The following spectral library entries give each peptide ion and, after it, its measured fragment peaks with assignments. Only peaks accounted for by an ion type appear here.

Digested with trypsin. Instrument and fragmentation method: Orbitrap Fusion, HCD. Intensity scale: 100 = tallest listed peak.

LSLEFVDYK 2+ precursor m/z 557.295
120.080 100 imm(F)
129.102 29 y1-H2O
130.086 14 y1-NH3
136.075 26 imm(Y)
147.112 33 y1
173.128 55 a2
183.112 9 b2-H2O
201.123 97 b2
215.139 15 int. LE-CO
243.134 16 int. LE
296.197 17 b3-H2O
310.176 38 y2
362.171 8 int. FVD
425.204 19 y3
524.274 9 y4
671.340 33 y5
782.370 14 y6-H2O
800.383 35 y6
913.467 36 y7
1000.500 32 y8
Match confidence: 99%

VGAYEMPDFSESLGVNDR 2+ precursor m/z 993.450
157.097 5 b2
175.118 20 y1
228.133 23 b3
292.128 9 int. GAY
364.150 7 int. AYE
404.188 5 y3
421.170 15 int. GAYE
424.154 7 int. YEM
492.243 5 a5
502.230 7 b5-H2O
520.239 7 b5
560.278 8 y5
760.393 11 y7
976.466 17 y9
1123.537 23 y10
1238.551 6 y11
1335.613 100 y12
1466.653 19 y13
1595.697 11 y14
Match confidence: 99%